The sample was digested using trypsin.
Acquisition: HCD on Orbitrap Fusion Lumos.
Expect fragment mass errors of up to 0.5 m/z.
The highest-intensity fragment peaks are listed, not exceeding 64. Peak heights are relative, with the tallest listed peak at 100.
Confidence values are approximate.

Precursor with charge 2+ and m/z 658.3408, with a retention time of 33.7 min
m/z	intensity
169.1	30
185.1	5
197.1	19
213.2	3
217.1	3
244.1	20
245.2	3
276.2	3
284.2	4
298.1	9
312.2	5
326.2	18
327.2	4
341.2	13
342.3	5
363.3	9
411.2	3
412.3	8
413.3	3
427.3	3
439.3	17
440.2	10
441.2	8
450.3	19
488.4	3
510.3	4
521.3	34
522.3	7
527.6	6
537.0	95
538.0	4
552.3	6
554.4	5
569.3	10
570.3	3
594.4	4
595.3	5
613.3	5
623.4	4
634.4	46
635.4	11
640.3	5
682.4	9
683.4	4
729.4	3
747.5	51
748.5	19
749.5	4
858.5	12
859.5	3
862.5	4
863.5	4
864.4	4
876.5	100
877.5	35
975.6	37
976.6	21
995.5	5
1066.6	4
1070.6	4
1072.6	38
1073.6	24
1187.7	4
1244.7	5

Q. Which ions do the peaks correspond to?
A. 276.2 -> y2; 363.3 -> y3; 450.3 -> y4; 521.3 -> y5; 634.4 -> y6; 747.5 -> y7; 876.5 -> y8; 975.6 -> y9; 488.4 -> y9²⁺; 1072.6 -> y10; 537.0 -> y10²⁺; 1187.7 -> y11; 594.4 -> y11²⁺; 1244.7 -> y12; 244.1 -> b3; 341.2 -> b4; 440.2 -> b5; 569.3 -> b6; 682.4 -> b7; 729.4 -> y7-H2O; 858.5 -> y8-H2O; 412.3 -> a5; 522.3 -> y5 M+1; 570.3 -> b6 M+1; 635.4 -> y6 M+1; 683.4 -> b7 M+1; 748.5 -> y7 M+1; 877.5 -> y8 M+1; 976.6 -> y9 M+1; 1073.6 -> y10 M+1

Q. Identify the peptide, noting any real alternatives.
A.
* AGDPVELIASSEK	firm, 99%

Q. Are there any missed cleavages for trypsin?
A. Missed cleavages: none.

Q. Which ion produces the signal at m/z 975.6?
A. At m/z 975.6: y9, corresponding to the last 9 residues (VELIASSEK), charge 1+.

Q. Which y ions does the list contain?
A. y2, y3, y4, y5, y6, y7, y8, y9, y10, y11 and y12.